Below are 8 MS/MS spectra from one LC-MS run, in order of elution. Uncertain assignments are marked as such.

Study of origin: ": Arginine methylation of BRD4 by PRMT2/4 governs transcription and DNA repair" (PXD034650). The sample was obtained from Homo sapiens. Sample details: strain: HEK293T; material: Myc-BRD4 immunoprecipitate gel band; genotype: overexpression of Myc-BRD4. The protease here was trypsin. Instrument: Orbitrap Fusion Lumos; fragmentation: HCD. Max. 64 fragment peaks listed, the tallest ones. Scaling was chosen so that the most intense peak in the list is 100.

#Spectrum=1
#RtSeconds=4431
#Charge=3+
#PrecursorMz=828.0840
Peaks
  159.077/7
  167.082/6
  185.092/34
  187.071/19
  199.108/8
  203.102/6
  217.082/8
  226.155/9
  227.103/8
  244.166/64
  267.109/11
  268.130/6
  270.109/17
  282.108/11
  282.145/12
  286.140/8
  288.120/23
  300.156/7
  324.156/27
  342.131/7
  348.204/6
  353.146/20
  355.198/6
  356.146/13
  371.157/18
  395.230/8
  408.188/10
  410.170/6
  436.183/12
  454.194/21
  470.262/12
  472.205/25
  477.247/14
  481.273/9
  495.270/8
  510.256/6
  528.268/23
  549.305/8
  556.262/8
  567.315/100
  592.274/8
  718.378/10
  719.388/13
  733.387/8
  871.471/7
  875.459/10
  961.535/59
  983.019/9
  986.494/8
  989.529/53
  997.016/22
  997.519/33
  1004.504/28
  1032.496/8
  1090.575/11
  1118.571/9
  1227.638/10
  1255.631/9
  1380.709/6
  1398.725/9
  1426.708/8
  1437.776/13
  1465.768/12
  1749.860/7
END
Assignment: ADTTTPT[+27.9949]TIDPIHEPPSLPPEPK - doubtful, 15%; or ADTTTPTT[+27.9949]IDPIHEPPSLPPEPK - doubtful, 15%; or ADTTTPTTIDPIHEPPS[+27.9949]LPPEPK - doubtful, 10%
Fragment annotation (best match): a2 (159.077) | PS-H2O internal (167.082) | PS internal (185.092) | b2 (187.071) | TP internal (199.108) | TT internal (203.102) | DT internal (217.082) | y2-H2O (226.155) | PT[+27.9949] internal (227.103) | y2 (244.166) | HE internal (267.109) | b3-H2O (270.109) | PPS internal (282.145) | b3 (288.120) | TTP internal (300.156) | EPP internal (324.156) | PIH internal (348.204) | y3-H2O (355.198) | b4-H2O (371.157) | PPSL internal (395.230) | y4 (470.262) | b5-H2O (472.205) | PIHE internal (477.247) | y9^2 (481.273) | y5-H2O (549.305) | PT[+27.9949]TID internal (556.262) | y5 (567.315) | y13^2 (719.388) | y16-NH3^2 (875.459) | y9 (961.535) | y18^2 (997.016) | y18^2 13C (997.519) | y10 (1090.575) | y11 (1227.638) | y13 (1437.776)

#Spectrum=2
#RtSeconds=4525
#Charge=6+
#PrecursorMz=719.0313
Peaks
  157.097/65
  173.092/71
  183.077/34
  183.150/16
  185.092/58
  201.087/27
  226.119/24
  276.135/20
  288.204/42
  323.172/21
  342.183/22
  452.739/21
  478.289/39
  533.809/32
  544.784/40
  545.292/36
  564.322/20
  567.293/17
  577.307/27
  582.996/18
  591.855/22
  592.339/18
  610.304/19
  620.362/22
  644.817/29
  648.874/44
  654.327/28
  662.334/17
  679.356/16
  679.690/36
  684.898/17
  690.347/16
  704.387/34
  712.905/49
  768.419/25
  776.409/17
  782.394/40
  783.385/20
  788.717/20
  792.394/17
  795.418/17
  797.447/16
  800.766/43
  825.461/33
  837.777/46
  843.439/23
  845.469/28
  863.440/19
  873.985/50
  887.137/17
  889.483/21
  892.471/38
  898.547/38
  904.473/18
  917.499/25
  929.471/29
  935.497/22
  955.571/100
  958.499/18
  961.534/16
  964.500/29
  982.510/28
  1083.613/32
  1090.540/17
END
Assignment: EAPSPLMIHSPQMSQFQSLTHQSPPQQNVQPK[+57.0215]KQELR - doubtful, 15%; or EAPSPLMIHSPQMSQFQSLTHQSPPQQNVQPKK[+57.0215]QELR - doubtful, 15%; or EAPSPLMIHSPQMSQFQSLTHQSPPQQNVQPKKQE[+57.0215]LR - doubtful, 10%
Fragment annotation (best match): PS-CO internal (157.097) | a2 (173.092) | b2-H2O (183.077) | PS internal (185.092) | b2 (201.087) | PQ internal (226.119) | QF internal (276.135) | y2 (288.204) | PPQ internal (323.172) | PLM internal (342.183) | y7^2 (478.289) | y8-NH3^2 (533.809) | PQQNV internal (567.293) | b6-H2O (577.307) | y14^3 (582.996) | y9^2 (591.855) | b12^2 (644.817) | y10^2 (648.874) | y11-NH3^2 (704.387) | y11^2 (712.905) | y12-NH3^2 (768.419) | b21^3 (783.385) | y20^3 (800.766) | y13^2 (825.461) | y14^2 (873.985) | y22^3 (892.471) | y15^2 (917.499) | y7 (955.571)

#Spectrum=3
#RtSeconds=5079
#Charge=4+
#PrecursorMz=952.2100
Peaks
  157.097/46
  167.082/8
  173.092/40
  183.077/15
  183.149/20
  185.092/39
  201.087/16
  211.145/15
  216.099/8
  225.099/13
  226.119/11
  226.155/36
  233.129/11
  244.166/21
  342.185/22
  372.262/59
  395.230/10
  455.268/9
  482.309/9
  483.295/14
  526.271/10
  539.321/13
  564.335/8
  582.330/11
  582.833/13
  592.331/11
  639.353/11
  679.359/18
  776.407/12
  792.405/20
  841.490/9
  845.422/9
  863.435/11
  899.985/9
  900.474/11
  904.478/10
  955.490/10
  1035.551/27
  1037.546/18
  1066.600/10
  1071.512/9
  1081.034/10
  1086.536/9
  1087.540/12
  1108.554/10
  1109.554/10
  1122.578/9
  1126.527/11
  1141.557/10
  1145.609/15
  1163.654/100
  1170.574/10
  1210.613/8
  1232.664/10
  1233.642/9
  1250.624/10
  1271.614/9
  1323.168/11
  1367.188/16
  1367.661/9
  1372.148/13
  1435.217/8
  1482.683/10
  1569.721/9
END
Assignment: EAPSPLMIHSPQMSQFQSLTHQS[+79.9663]PPQQNVQPKK - leaning, 65%; or EAPSPLMIHSPQMSQFQS[+79.9663]LTHQSPPQQNVQPKK - doubtful, 15%; or EAPSPLMIHSPQMSQFQSLT[+79.9663]HQSPPQQNVQPKK - doubtful, 10%
From protein: Bromodomain-containing protein 4 (BRD4, O60885)
Fragment annotation (best match): a2 (173.092) | b2-H2O (183.077) | b2 (201.087) | PLM internal (342.185) | y3 (372.262) | PSPL internal (395.230) | PLMI internal (455.268) | y4-H2O (482.309) | y4-NH3 (483.295) | PSPLM internal (526.271) | y10^2 (582.330) | y10^2 13C (582.833) | PLMIH internal (592.331) | PSPLMI internal (639.353) | PLMIHS internal (679.359) | y7 (841.490) | y16-H3PO4^2 (899.985) | y18-H3PO4^2 (1037.546) | y9 (1066.600) | y18^2 (1086.536) | y19-H2O^2 (1141.557) | y10 (1163.654) | y21-H3PO4^2 (1210.613) | b12-NH3 (1271.614) | y23-H3PO4^2 (1323.168) | y23^2 (1372.148) | y25-H3PO4^2 (1435.217)

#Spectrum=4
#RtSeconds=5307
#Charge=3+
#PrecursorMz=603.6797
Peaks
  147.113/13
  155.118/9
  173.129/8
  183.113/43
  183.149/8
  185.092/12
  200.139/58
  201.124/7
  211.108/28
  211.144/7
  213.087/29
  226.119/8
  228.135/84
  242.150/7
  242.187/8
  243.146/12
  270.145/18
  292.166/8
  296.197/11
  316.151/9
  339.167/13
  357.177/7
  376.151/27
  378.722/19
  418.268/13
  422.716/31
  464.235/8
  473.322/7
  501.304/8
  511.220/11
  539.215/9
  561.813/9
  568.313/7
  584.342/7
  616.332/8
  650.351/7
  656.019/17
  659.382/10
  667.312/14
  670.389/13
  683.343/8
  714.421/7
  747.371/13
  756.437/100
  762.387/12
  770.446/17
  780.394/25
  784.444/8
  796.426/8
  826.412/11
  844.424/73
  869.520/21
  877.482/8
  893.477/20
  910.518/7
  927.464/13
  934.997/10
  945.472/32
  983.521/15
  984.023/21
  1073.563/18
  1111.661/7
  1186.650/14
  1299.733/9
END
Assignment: [+27.9949]-QLSLDINKLPGEKLGR - leaning, 80%; or QLS[+27.9949]LDINKLPGEKLGR - doubtful, 5%
Fragment annotation (best match): a2 (242.150) | b2 (270.145) | SLD internal (316.151) | b3-H2O (339.167) | b3 (357.177) | y7^2 (378.722) | y4 (473.322) | y6 (659.382) | y12^2 (670.389) | y7 (756.437) | y14^2 (770.446) | y8 (869.520) | y10 (1111.661)

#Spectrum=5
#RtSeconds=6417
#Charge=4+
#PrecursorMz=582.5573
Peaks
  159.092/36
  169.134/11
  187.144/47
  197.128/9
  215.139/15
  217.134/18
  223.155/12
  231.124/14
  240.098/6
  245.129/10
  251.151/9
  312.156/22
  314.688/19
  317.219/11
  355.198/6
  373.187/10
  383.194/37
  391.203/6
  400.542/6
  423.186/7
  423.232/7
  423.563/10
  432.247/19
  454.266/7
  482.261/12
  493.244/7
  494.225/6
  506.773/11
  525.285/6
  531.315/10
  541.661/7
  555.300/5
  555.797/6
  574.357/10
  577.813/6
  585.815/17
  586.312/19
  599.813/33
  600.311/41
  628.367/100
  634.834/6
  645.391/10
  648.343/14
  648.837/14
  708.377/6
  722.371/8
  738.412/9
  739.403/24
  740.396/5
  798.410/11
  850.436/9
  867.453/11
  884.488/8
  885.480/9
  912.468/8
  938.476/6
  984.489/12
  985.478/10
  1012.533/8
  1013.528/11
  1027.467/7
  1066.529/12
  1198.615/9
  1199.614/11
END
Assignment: TLWKHQFAWPFQQPVDAVK isolated at M+1 - tentative, 45%; or TLWKHQFAWPFQ[+0.9840]QPVDAVK - doubtful, 25%
Fragment annotation (best match): imm. W (159.092) | a2 (187.144) | b2-H2O (197.128) | b2 (215.139) | PF-CO internal (217.134) | PF internal (245.129) | PVD internal (312.156) | y6^2 (314.688) | y3 (317.219) | PFQ internal (373.187) | PVDA internal (383.194) | y4 (432.247) | PVDAV internal (482.261) | b8^2 (506.773) | y5 (531.315) | y10-H2O^2 (555.797) | prec-H2O^4 (577.813) | b9^2 (599.813) | b9^2 13C (600.311) | y6 (628.367) | b10^2 (648.343) | y11-H2O^2 (648.837) | y7-H2O (738.412) | y7-NH3 (739.403) | y8-NH3 (867.453) | y8 (884.488) | b8 (1012.533) | b8 13C (1013.528) | b9 (1198.615) | b9 13C (1199.614)

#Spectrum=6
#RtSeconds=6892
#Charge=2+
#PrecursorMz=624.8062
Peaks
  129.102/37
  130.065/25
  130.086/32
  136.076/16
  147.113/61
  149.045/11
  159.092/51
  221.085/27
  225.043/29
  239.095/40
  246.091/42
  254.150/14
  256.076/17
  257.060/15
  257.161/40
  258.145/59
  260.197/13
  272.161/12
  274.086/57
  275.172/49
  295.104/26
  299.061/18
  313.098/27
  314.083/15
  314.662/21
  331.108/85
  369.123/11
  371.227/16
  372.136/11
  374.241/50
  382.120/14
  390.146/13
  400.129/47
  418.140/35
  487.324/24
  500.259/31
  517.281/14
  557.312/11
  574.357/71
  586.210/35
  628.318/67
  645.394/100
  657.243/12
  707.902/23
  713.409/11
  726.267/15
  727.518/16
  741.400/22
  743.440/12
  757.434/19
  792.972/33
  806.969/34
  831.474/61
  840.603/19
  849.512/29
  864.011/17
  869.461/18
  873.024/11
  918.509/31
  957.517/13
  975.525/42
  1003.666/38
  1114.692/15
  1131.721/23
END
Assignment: [+27.9949]-NMGSWASLVQK - fairly confident, 85%
From protein: Bromodomain-containing protein 4 (BRD4, O60885)
Fragment annotation: y1-H2O (129.102) | y1-NH3 (130.086) | y1 (147.113) | imm. W (159.092) | a2 (246.091) | ASL-H2O internal (254.150) | b2-H2O (256.076) | b2-NH3 (257.060) | y2-H2O (257.161) | y2-NH3 (258.145) | ASL internal (272.161) | b2 (274.086) | y2 (275.172) | b3-H2O (313.098) | b3-NH3 (314.083) | b3 (331.108) | ASLV internal (371.227) | y3 (374.241) | a4 (390.146) | b4-H2O (400.129) | b4 (418.140) | y4 (487.324) | y5 (574.357) | b5-H2O (586.210) | y6 (645.394) | b6-H2O (657.243) | y7 (831.474) | y8 (918.509) | y9-H2O (957.517) | y9 (975.525)

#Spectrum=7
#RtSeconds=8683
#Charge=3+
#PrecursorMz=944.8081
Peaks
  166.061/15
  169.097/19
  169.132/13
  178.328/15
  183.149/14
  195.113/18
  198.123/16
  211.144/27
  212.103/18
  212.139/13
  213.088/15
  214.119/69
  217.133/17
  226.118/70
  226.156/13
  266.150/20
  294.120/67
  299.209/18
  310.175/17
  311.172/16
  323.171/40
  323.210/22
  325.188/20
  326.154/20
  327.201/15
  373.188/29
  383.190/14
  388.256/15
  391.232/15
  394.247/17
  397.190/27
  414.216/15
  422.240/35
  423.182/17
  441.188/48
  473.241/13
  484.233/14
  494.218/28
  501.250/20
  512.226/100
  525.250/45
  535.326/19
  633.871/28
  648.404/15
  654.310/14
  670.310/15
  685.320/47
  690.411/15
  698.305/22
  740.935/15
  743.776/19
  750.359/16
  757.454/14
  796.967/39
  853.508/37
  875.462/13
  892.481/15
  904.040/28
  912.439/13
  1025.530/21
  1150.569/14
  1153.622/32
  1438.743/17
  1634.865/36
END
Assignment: [+27.9949]-HQFAWPFQQPVDAVKLNLPDYYK - fairly confident, 90%
From protein: Bromodomain-containing protein 4 (BRD4, O60885)
Fragment annotation: b1 (166.061) | b2 (294.120) | AVK internal (299.209) | y2 (310.175) | QPV internal (325.188) | PFQ internal (373.188) | PVDA internal (383.190) | b3-H2O (423.182) | b3 (441.188) | y3 (473.241) | a4 (484.233) | b4-H2O (494.218) | b4 (512.226) | a5 (670.310) | y5 (685.320) | b5 (698.305) | y7 (912.439) | y8 (1025.530) | y9 (1153.622) | y12 (1438.743) | y14 (1634.865)

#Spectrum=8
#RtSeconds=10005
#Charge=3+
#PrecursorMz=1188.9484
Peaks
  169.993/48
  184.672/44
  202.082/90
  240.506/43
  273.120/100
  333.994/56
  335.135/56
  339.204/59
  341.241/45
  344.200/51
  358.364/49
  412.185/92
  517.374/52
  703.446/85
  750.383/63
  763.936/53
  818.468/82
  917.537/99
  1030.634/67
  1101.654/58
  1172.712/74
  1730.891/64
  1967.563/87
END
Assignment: NSAPLPGEQPLQLFVENPSEEDAAIVDKILSSR isolated at M+1 - fairly confident, 90%
From protein: Chromodomain-helicase-DNA-binding protein 9 (CHD9, Q3L8U1)
Fragment annotation: b2 (202.082) | b3 (273.120) | QPL internal (339.204) | PGEQ internal (412.185) | y6 (703.446) | y7 (818.468) | y8 (917.537) | y9 (1030.634) | y10 (1101.654) | y11 (1172.712)